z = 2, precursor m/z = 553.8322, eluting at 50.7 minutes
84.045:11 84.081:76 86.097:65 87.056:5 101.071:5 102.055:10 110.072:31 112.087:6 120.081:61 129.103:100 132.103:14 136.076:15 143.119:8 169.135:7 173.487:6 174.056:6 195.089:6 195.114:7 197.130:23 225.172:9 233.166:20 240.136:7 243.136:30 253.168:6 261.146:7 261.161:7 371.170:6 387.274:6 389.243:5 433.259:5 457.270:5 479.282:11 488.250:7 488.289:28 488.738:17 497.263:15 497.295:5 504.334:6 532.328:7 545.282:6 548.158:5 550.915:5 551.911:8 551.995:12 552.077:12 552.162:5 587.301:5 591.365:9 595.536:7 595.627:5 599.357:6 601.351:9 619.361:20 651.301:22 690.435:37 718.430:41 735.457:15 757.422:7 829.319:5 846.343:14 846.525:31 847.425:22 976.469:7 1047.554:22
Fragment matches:
mz,ion
132.103,y(1)
261.146,y(2)
389.243,y(3)
433.259,b(3)
532.328,b(4)
619.361,b(5)
718.430,b(6)
846.525,b(7)
488.289,b(8)(2+)
243.136,y(2)-H2O
253.168,b(2)-NH3
601.351,b(5)-H2O
479.282,b(8)-H2O(2+)
504.334,a(4)
591.365,a(5)
690.435,a(6)
84.045,E-H2O immonium
84.081,K-NH3 immonium
86.097,L/I immonium
102.055,E immonium
112.087,R-NH3 immonium
136.076,Y immonium
Peptide matches: {"RLYVSVKEI": 0.99}
Theoretical neutral mass: 1105.6495 Da
Explained intensity: 45%
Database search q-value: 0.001
Taxon: Homo sapiens
Neutral mass: 1105.650 Da

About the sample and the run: The analysed material came from Homo sapiens. Recorded for this sample: run type: fraction series; strain: SK-N-MC expressing HLA-A*02:01; material: cells; health: Ewing sarcoma; treatment: interferon gamma; dose: 100 IU/mL; time: 24 h; extract: HLA class I peptides (bb7.2 immunoprecipitation); fraction: 10. Which protease was used? None; the peptides were measured undigested. Instrument: Orbitrap Fusion, HCD.